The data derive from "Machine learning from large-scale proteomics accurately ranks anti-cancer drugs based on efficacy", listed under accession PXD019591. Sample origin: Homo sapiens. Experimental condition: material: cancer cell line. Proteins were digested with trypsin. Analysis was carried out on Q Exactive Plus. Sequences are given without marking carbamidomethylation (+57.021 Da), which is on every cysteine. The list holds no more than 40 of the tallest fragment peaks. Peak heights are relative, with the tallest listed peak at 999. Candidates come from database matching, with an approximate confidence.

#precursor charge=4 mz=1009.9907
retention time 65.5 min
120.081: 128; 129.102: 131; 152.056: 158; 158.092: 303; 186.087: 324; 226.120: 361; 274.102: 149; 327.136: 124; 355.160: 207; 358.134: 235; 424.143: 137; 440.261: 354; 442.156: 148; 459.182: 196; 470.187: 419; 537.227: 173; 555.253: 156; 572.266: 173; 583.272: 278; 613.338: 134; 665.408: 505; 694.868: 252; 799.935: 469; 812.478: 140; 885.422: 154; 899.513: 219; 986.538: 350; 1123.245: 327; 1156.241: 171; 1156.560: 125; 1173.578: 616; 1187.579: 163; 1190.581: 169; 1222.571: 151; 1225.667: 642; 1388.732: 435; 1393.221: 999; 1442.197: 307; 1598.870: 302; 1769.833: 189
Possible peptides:
1. NAGDTLPQEDLPLTKPEMFENPLYGS[Phospho]LSSFPKPAPR 0.90
Calculated mass: 4035.9329 Da
Explained intensity: 80%
Bonds covered: 11 of 35
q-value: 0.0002
Annotation:
y4 440.261
y6 665.408
y7 812.478
y8 899.513
y9 986.538
y21^2 1222.571
y25^2 1442.197
b2 186.087
b4 358.134
b5 459.182
b6 572.266
y12-H3PO4 1225.667
y12-H3PO4^2 613.338
y13-H3PO4 1388.732
y13-H3PO4^2 694.868
y15-H3PO4 1598.870
y15-H3PO4^2 799.935
y21-H3PO4^2 1173.578
y25-H3PO4^2 1393.221
b5-NH3 442.156
a2 158.092
int(PQ) 226.120
int(GDT) 274.102
int(PQE) 355.160
int(PQED) 470.187
int(PQEDL) 583.272
Imm-F 120.081